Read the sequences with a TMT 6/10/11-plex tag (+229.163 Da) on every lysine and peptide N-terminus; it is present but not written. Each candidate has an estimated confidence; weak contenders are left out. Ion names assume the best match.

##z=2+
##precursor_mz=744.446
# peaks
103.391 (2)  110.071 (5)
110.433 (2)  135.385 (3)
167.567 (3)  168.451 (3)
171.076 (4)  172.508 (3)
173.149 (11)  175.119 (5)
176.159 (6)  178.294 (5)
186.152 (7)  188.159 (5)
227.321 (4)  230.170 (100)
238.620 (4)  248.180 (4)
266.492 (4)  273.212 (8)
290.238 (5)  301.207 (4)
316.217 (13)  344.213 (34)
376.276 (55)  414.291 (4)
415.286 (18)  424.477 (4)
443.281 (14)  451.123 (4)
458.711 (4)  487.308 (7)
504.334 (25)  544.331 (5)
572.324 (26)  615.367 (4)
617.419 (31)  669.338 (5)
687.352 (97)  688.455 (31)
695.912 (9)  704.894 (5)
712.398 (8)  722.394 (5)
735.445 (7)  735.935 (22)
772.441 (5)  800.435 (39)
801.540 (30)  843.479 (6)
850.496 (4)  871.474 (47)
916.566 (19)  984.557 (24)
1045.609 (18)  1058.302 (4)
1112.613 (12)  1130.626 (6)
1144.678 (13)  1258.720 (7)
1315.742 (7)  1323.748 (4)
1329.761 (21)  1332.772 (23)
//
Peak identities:
376.276  y1 +K
504.334  y2 +Q
617.419  y3 +L
688.455  y4 +A
801.540  y5 +I
916.566  y6 +D
1045.609  y7 +E
1144.678  y8 +V
344.213  b1 +N
443.281  b2 +V
572.324  b3 +E
687.352  b4 +D
800.435  b5 +I
871.474  b6 +A
984.557  b7 +L
1112.613  b8 +Q
487.308  y2-NH3
669.338  b4-H2O
316.217  a1
415.286  a2
544.331  a3
772.441  a5
843.479  a6
735.445  prec-H2O²⁺
735.935  prec-NH3²⁺
230.170  tag ion
Peptide: NVEDIALQK - 99%
Molecular formula: C60[13C]8H116N14[15N]2O20
Monoisotopic mass: 1486.8761 Da
Backbone bonds with an ion: 8 of 8
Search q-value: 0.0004
Protein match: Dystonin (DST, A0A8I3NGF3)
Location: 1179-1187
Taxon: Canis lupus
Observed mass: 1486.877 Da

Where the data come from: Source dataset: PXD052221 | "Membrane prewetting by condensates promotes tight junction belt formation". Organism: Canis lupus familiaris. Sample conditions: strain: MDCK-II. Digestion was done with trypsin. What were the spectra measured on? Orbitrap Fusion Lumos.